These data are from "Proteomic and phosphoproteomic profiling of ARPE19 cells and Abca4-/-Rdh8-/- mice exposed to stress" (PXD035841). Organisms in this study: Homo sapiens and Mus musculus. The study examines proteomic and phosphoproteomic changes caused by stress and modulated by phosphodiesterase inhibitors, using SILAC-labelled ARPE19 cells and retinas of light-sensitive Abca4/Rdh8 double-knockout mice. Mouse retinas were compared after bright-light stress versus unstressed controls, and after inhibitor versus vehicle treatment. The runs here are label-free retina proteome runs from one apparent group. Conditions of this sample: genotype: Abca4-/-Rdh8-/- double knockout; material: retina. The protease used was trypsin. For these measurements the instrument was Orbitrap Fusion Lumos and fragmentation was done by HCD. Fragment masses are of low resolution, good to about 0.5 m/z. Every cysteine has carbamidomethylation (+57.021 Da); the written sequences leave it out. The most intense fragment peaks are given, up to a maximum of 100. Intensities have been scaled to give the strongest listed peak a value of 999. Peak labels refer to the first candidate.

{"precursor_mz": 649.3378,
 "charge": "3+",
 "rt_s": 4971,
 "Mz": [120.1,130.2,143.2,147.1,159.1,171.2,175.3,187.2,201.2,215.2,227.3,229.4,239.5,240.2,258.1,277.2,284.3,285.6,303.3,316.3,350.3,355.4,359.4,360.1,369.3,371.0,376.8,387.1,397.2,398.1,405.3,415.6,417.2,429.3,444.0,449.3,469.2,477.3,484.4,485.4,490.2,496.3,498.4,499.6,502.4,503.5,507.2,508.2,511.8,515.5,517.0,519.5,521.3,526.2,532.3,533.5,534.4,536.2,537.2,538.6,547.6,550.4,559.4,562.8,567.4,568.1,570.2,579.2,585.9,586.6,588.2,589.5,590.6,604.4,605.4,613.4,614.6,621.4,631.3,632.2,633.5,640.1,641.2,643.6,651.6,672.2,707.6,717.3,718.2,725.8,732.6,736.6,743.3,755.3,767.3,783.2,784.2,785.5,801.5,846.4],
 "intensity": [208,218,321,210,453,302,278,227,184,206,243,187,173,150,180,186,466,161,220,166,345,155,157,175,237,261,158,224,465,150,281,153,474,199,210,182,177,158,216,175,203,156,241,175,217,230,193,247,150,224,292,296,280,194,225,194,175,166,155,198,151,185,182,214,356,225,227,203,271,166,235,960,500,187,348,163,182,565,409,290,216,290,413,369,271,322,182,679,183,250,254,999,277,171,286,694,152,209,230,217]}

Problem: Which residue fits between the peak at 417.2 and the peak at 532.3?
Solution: Between the peaks lies a gap of 115.1, matching aspartate (D), for which the residue mass is 115.0.

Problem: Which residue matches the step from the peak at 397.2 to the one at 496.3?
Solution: Observed 99.1, residue mass 99.1, matched to valine (V).

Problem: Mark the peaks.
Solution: y1 +R at 175.3 | y3 +LE at 417.2 | y4 +D at 532.3 | y5 +G at 589.5 | y6 +Q at 717.3 | y7 +E at 846.4 | y12++ at 725.8 | b2 +VA at 171.2 | b4 +LL at 397.2 | b5 +V at 496.3 | b6 +A at 567.4 | a2 at 143.2 | b3 or b6++ at 284.3 | precursor-H2O+++ at 643.6 | imm(F) at 120.1 | imm(W) at 159.1 | b4 isotope at 398.1 | y5 isotope at 590.6 | y6 isotope at 718.2

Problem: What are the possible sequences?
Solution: VALLVAAEFWEQGDLER (confidence 0.99)

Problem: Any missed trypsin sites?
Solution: No, none.